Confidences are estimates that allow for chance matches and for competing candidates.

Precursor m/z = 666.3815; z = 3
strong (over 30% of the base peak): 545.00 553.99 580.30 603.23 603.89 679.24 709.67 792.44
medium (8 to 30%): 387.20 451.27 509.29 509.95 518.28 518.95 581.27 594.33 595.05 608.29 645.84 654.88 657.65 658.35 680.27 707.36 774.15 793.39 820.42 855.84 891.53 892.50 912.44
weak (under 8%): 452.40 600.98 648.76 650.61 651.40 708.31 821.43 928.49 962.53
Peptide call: (+229.16)-TNYVINTAVIVEYLR [99%]
Modifications: a TMT 6/10/11-plex tag on the N-terminus
Molecular formula: C89[13C]4H150N21[15N]O26
Monoisotopic mass: 1996.1196 Da
Mass error: +1.5 ppm
Protein: DNA-directed RNA polymerase III subunit RPC3 (PAPYR_3445, A0ABQ8URR7)
Peak annotations: 451.27 [y(3)], 452.40 [y(3) 13C], 509.29 [b(7)-H2O 2+], 518.28 [b(7) 2+], 545.00 [b(8)-H2O 2+], 553.99 [b(8) 2+], 580.30 [y(4)], 581.27 [y(4) 13C], 594.33 [b(9)-H2O 2+], 603.23 [b(9) 2+], 608.29 [b(3)], 645.84 [y(11) 2+], 679.24 [y(5)], 680.27 [y(5) 13C], 707.36 [b(4)], 708.31 [b(4) 13C], 709.67 [b(11) 2+], 774.15 [b(12) 2+], 792.44 [y(6)], 820.42 [b(5)], 821.43 [b(5) 13C], 891.53 [y(7)], 962.53 [y(8)]

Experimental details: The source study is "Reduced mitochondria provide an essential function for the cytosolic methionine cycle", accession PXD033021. Biological source: Paratrimastix pyriformis. Experimental condition: material: cells; tmt channels: differential centrifugation subcellular fractions (LOPIT). Proteolysis: trypsin. Recorded with CID fragmentation (instrument: Orbitrap Fusion). Low-resolution MS/MS; allow 0.5 m/z on fragment masses.